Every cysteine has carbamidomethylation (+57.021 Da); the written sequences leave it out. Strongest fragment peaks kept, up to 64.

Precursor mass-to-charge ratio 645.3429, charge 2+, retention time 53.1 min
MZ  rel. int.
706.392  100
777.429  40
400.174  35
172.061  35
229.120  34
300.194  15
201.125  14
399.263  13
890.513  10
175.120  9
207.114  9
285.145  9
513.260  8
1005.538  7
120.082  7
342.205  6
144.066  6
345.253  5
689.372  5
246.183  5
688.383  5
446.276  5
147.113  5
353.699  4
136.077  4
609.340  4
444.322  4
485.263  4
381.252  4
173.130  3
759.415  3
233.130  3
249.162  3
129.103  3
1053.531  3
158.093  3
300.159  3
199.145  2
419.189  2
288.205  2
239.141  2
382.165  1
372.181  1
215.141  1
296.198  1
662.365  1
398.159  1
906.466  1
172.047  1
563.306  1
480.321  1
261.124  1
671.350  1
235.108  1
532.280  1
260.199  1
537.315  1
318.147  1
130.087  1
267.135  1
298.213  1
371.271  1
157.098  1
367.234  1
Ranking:
* [+42.0106]-ELDLAPYGTLR (0.99)
PTMs: acetylation on the N-terminus | Intensity explained: 78% | Cleavages seen: 9 of 10 | Protein's organism: Homo sapiens | Neutral mass: 1288.671 Da
Marked peaks: 136.077 -> Y immonium | 144.066 -> a1 | 158.093 -> y1-NH3 | 172.061 -> b1 | 175.120 -> y1 | 201.125 -> internal LD-CO | 215.141 -> internal TL | 229.120 -> internal LD | 233.130 -> internal PY-CO | 261.124 -> internal PY | 267.135 -> b2-H2O | 285.145 -> b2 | 288.205 -> y2 | 300.159 -> internal DLA | 318.147 -> internal PYG | 342.205 -> internal LDL | 353.699 -> y6 2+ | 372.181 -> a3 | 382.165 -> b3-H2O | 400.174 -> b3 | 446.276 -> y4 | 485.263 -> a4 | 513.260 -> b4 | 532.280 -> internal PYGTL | 609.340 -> y5 | 688.383 -> y6-H2O | 689.372 -> y6-NH3 | 706.392 -> y6 | 759.415 -> y7-H2O | 777.429 -> y7 | 890.513 -> y8 | 1005.538 -> y9

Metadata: This sample is of Homo sapiens origin. The digestion used trypsin. Fragmentation technique: HCD.